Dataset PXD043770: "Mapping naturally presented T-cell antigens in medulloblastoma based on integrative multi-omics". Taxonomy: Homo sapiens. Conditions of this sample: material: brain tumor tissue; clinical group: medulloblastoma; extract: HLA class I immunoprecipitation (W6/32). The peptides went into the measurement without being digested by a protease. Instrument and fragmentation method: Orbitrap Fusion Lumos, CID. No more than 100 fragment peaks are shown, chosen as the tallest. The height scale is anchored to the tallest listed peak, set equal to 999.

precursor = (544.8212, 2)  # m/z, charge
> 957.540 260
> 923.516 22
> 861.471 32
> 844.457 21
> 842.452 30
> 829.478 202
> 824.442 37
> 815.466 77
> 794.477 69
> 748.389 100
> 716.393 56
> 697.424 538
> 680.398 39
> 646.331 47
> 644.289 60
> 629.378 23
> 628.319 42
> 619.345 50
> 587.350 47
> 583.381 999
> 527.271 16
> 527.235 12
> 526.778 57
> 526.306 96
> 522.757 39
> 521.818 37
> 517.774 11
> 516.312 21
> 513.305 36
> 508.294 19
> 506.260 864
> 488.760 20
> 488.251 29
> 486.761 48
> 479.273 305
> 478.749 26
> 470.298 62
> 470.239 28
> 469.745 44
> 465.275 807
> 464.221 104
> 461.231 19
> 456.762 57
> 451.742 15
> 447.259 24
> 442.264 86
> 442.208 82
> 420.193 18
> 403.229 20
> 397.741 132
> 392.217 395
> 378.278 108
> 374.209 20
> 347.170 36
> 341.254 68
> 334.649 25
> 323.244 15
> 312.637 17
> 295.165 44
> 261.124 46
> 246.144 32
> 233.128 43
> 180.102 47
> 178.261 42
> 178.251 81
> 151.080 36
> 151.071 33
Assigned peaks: 295.165 = y2, 392.217 = y3, 506.260 = y4, 619.345 = y5, 748.389 = y6, 861.471 = y7, 341.254 = b3, 470.298 = b4, 583.381 = b5, 697.424 = b6, 794.477 = b7, 397.741 = b7^2, 957.540 = b8, 479.273 = b8^2, 488.251 = y4-18, 323.244 = b3-18, 680.398 = b6-17, 233.128 = internal PY-28, 261.124 = internal PY
Assignment: KVIEINPYL
How sure: almost certain, 99%
Modifications: none; Molecular formula: C52H85N11O14; Mass error: +0.1 ppm; Explained intensity: 59%; Stretches of unproven order: K1-V2
Looks chimeric with: IM(ox)LEALERV/2 at m/z 545.30, with 374.209 = b3, 403.229 = y3, 516.312 = y4, 587.350 = y5, 716.393 = y6, 829.478 = y7